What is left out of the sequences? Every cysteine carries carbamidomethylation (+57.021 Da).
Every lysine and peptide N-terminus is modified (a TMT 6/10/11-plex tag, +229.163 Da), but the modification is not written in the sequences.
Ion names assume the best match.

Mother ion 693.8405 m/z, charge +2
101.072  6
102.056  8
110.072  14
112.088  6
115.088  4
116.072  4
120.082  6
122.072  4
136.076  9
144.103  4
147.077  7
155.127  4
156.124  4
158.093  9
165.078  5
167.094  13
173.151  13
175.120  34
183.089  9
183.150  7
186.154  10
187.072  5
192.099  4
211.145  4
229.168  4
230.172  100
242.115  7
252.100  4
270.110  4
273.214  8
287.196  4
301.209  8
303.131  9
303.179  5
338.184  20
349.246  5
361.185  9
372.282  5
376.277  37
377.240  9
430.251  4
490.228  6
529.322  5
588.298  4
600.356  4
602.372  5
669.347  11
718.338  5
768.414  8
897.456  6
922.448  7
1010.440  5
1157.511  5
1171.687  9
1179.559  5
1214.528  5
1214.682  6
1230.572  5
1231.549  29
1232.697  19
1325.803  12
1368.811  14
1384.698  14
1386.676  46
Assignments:
175.120,y1
361.185,y3
490.228,y4
718.338,y6
1010.440,y8
377.240,b1
669.347,b3
768.414,b4
897.456,b5
158.093,y1-NH3
349.246,a1
1386.676,p
102.056,immonium E
112.088,immonium R-NH3
120.082,immonium F
136.076,immonium Y
230.172,intact tag
Proposed peptide: FYEVEEGER
Posterior probability: 99%
Mods: only the fixed ones
Formula: C59[13C]4H92N13[15N]O21
Calculated mass: 1385.6666 Da
Precursor error: -0.1 ppm
Explained intensity: 42%
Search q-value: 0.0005
From protein: ATP-dependent RNA helicase (dbpA, Q0KFL0)
Precursor neutral mass: 1385.666 Da
Order not shown by the fragments: Y2-E3, G7-E8

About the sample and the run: The analysed material came from Cupriavidus necator H16. Sample conditions: strain: H16; material: cells. Proteolysis was carried out with trypsin. These spectra were measured on Q Exactive. The software merged each recognised isotope cluster into one peak at charge 1.